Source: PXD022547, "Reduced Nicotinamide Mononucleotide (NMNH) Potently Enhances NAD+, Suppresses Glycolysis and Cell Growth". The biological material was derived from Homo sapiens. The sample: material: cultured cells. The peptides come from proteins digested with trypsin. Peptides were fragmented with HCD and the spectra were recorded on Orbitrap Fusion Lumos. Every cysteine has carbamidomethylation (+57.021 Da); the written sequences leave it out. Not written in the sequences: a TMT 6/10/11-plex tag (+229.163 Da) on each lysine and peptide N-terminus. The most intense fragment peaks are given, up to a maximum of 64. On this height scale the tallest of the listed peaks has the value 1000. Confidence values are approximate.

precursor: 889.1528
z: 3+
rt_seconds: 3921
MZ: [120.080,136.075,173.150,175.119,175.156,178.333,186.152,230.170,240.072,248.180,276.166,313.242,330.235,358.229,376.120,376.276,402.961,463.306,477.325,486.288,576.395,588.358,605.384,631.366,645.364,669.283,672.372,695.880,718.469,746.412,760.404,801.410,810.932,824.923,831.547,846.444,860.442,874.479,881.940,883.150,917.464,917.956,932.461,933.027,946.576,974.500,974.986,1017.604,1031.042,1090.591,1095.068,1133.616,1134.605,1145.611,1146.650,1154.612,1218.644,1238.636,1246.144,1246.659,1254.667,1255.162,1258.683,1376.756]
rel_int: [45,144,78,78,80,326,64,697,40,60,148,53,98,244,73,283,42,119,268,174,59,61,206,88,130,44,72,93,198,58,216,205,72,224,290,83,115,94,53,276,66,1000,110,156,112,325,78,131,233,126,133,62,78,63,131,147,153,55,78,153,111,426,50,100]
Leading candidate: QQWEMKTEEADLLQTK - 99%
Mods: only the fixed ones
Explained intensity: 67%
Bonds covered: 15 of 15
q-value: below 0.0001
Interpreted peaks:
intact tag	230.170
a1	330.235
b1	358.229
y1	376.276
y2	477.325
b2	486.288
y3-NH3	588.358
y3	605.384
b6++	645.364
b3	672.372
b7++	695.880
y4	718.469
b8++	760.404
b4	801.410
b9++	824.923
y5	831.547
b10++	860.442
parent-H2O+++	883.150
b11++	917.956
b5	932.461
y12++	933.027
y6	946.576
b12++	974.500
y7	1017.604
b13++	1031.042
y14++	1090.591
b14++	1095.068
y8	1146.650
y15++	1154.612
y9-NH3	1258.683
y10	1376.756